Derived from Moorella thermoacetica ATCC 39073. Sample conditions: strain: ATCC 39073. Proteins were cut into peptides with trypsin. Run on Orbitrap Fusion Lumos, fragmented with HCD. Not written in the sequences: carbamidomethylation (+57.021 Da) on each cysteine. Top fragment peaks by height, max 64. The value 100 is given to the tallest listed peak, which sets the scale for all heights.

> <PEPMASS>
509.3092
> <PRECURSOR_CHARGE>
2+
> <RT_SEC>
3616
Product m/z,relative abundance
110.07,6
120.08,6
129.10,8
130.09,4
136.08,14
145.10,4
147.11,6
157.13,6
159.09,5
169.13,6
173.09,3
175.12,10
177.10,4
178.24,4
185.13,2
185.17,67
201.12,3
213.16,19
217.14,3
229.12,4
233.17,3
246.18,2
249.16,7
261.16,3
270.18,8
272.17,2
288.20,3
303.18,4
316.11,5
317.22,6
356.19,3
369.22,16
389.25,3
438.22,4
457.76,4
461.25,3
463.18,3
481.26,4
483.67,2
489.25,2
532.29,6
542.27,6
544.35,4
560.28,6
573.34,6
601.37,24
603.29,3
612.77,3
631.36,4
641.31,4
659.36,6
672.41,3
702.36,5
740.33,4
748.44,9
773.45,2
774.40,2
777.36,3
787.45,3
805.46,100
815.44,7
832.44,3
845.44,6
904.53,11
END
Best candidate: LVGFGGGLAVK
Conf.: 99%
Lower-ranked matches: nothing close
Mods: none
Formula: C48H80N12O12
Theoretical neutral mass: 1016.6019 Da
Precursor error: +1.9 ppm
Bond coverage: 8 of 10
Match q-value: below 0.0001
Precursor neutral mass: 1016.604 Da
Residues whose order the peaks leave open: G6-L8
Peak assignments: 120.08 (imm F); 129.10 (y1-H2O); 130.09 (y1-NH3); 147.11 (y1); 157.13 (internal LA-CO); 185.13 (internal LA); 185.17 (a2); 213.16 (b2); 246.18 (y2); 270.18 (b3); 317.22 (y3); 544.35 (y6); 601.37 (y7); 748.44 (y8); 805.46 (y9); 904.53 (y10)